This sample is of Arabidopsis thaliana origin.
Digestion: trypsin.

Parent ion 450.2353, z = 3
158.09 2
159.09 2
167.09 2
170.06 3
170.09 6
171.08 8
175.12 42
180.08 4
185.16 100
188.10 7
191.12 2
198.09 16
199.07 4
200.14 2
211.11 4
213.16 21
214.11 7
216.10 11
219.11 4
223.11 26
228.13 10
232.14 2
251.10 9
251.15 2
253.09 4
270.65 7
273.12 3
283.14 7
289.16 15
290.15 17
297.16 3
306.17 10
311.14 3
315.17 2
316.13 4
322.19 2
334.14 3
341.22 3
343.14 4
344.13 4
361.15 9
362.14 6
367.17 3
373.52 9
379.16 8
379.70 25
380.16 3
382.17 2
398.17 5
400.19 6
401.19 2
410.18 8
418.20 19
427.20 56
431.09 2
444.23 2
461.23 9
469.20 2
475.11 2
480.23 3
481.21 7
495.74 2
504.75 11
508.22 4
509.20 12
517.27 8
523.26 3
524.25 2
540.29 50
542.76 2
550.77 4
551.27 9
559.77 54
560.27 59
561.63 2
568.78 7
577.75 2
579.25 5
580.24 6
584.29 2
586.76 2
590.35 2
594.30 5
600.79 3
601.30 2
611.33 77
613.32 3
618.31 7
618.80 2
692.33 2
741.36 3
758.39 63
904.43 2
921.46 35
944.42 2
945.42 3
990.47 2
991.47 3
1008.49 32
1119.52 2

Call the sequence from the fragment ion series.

Precursor m/z 450.2353, charge 3+, neutral mass 1347.684 Da.

y series (read from the C-terminus; start 19.018, water plus a proton):
y1 175.12: +156.10 = R
y2 290.15: +115.03 = D
y3 427.20: +137.05 = H
y4 540.29: +113.09 = L/I
y5 611.33: +71.04 = A
y6 758.39: +147.06 = F
y7 921.46: +163.07 = Y
y8 1008.49: +87.03 = S
Subtract the last y ion from the whole peptide (MH+): 340.20 = a stretch of undetermined residues

b series (read from the N-terminus; start 1.007, a proton):
b2 213.16: +212.15 = a gap that could be L/I + V
b3 341.22: +128.06 = Q

Combined: <212.15>QSYFALHDR. These steps give only the mass of each gap. Read L as L or I.

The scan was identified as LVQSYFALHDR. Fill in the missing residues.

212.15 = LV (calculated 212.152)
Whole peptide: calculated 1347.694 Da, measured 1347.684.

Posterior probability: 90%
Fragment matches:
ion	m/z
y1	175.12
y2	290.15
y3	427.20
y3^2	214.11
y4	540.29
y4^2	270.65
y5	611.33
y5^2	306.17
y6	758.39
y6^2	379.70
y7	921.46
y7^2	461.23
y8	1008.49
y8^2	504.75
y9^2	568.78
y10^2	618.31
b2	213.16
b3	341.22
y1-NH3	158.09
y2-NH3	273.12
y3-NH3	410.18
y4-NH3	523.26
y5-NH3	594.30
y6-NH3	741.36
y7-NH3	904.43
y8-H2O	990.47
y8-NH3	991.47
y8-H2O^2	495.74
y9-NH3	1119.52
y9-H2O^2	559.77
y9-NH3^2	560.27
a2	185.16
int QS-CO	188.10
int FA-CO	191.12
int QS-H2O	198.09
int VQ-CO	200.14
int QS	216.10
int FA	219.11
int SY-CO	223.11
int VQ	228.13
int SY	251.10
int LH	251.15
int HD	253.09
int YF-CO	283.14
int VQS-H2O	297.16
int YF	311.14
int VQS	315.17
int ALH	322.19
int QSY-H2O	361.15
int QSY	379.16
int SYF-H2O	380.16
int YFA	382.17
int SYF	398.17